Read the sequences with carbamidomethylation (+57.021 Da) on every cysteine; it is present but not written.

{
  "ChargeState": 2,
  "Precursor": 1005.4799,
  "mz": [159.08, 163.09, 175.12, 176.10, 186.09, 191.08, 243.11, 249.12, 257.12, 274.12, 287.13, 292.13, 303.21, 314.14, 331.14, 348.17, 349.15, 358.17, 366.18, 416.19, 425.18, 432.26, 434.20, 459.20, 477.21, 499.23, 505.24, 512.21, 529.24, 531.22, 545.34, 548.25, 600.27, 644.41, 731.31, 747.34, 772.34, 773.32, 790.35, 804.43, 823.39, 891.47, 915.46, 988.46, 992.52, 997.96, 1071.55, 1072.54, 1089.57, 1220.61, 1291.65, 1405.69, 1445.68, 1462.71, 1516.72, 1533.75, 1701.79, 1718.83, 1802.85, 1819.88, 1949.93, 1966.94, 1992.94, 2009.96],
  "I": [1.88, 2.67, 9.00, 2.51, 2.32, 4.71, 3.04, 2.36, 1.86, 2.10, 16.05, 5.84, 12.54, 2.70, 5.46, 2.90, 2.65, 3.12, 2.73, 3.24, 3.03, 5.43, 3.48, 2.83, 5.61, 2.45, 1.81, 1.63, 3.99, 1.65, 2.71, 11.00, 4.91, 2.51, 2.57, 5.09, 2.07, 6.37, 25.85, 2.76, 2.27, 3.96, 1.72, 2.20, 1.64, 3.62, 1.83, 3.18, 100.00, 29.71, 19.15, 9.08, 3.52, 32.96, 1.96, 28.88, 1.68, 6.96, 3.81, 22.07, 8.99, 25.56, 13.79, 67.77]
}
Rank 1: [Carbamyl]-FTGQAGNAMPTSCVLEKR
Reliability: fair, 70%
Annotated peaks:
mz,ion
175.12,y1
303.21,y2
432.26,y3
545.34,y4
644.41,y5
804.43,y6
891.47,y7
992.52,y8
1089.57,y9
1220.61,y10
1291.65,y11
1405.69,y12
1462.71,y13
1533.75,y14
1718.83,y16
1819.88,y17
191.08,b1
292.13,b2
349.15,b3
477.21,b4
548.25,b5
790.35,b8
1071.55,y9-H2O
1072.54,y9-NH3
1445.68,y13-NH3
1516.72,y14-NH3
1701.79,y16-NH3
1802.85,y17-NH3
274.12,b2-H2O
331.14,b3-H2O
459.20,b4-H2O
531.22,b5-NH3
772.34,b8-H2O
773.32,b8-NH3
163.09,a1
2009.96,p
159.08,int TG
186.09,int GQ
243.11,int AGN
257.12,int GQA
287.13,int TGQ
314.14,int GQAG
358.17,int TGQA

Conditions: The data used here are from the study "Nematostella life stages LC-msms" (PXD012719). The sample analysed here came from Nematostella vectensis. The protein sample was treated with trypsin for digestion. These spectra were measured on Q Exactive. Multiply charged fragments may be listed at their singly charged m/z, since the data were charge-deconvoluted.